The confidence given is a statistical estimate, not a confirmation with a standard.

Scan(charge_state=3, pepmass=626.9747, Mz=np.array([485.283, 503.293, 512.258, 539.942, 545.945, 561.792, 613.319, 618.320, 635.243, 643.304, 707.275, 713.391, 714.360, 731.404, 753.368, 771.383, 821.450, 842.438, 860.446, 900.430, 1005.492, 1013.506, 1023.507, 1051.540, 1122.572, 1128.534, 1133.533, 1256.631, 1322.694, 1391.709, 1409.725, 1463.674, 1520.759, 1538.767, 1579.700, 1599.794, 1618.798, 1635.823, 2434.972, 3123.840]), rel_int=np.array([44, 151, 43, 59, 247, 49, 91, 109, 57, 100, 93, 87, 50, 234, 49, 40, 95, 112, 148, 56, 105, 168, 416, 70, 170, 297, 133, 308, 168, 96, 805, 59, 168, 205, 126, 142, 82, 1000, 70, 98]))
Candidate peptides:
  ENPESSIVYEIDKNNK (firm)
Modified residues: none | Chemical formula: C80H127N21O31 | Precursor mass error: +0.8 ppm | Intensity explained: 69% | Bond coverage: 10 of 15 | Protein: C4-dicarboxylate anaerobic carrier,DcuC family (CD630_17070, Q186R3) | Taxon: Clostridioides difficile | Neutral mass: 1877.902 Da
Peaks accounted for: y14 1635.823 | y12 1409.725 | y8 1023.507 | y14+++ 545.945 | y6 731.404 | y13 1538.767 | y9 1122.572 | y11 1322.694 | y13-H2O 1520.759 | y4 503.293 | y7 860.446 | y7-H2O 842.438 | y5 618.320 | y8-H2O 1005.492 | y12-H2O 1391.709 | int. PESSIV 613.319 | y6-H2O 713.391 | y14-NH3 1618.798 | y9++ 561.792 | y4-H2O 485.283 | y8++ 512.258

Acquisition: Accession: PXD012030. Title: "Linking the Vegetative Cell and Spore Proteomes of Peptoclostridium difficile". The sample was sourced from Clostridioides difficile 630. Sample conditions: strain: 630; method: 15N metabolic labelling; ZIC-HILIC fractionation; nanoLC FT-ICR MS/MS. The protein sample was treated with trypsin for digestion.